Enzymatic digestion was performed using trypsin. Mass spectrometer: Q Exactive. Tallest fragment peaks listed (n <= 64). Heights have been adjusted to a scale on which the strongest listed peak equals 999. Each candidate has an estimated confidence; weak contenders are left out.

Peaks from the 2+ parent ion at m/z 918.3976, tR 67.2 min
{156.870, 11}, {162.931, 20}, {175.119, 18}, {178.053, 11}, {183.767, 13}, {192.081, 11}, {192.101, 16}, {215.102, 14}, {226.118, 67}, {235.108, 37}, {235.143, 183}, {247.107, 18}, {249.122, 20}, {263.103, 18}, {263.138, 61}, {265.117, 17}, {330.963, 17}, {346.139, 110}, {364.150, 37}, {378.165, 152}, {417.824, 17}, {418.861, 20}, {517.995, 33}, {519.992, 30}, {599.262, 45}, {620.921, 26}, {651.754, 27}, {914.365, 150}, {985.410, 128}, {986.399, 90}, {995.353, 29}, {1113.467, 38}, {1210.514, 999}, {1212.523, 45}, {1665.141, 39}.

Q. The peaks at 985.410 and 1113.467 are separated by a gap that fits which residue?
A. The gap amounts to 128.057; the matching residue is glutamine (Q) at residue mass 128.059.

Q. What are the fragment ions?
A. y1 at 175.119, VD internal at 215.102, PQ internal at 226.118, DF-CO internal at 235.108, a2 at 235.143, YT-H2O internal at 247.107, FT internal at 249.122, DF internal at 263.103, b2 at 263.138, YT internal at 265.117, DFT-H2O internal at 346.139, DFT internal at 364.150, b3 at 378.165, y4 at 599.262, y7 at 914.365, y8 at 985.410, y9 at 1113.467, y10 at 1210.514

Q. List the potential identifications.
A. YVDFTPQAGEEYTC[+57.0215]R - 0.99

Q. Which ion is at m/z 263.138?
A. That's b2 at m/z 263.138, in other words the first 2 residues (YV), charge 1+.

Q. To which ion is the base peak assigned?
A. The signal at m/z 1210.514 corresponds to y10, namely the last 10 residues (PQAGEEYTCR), charge 1+.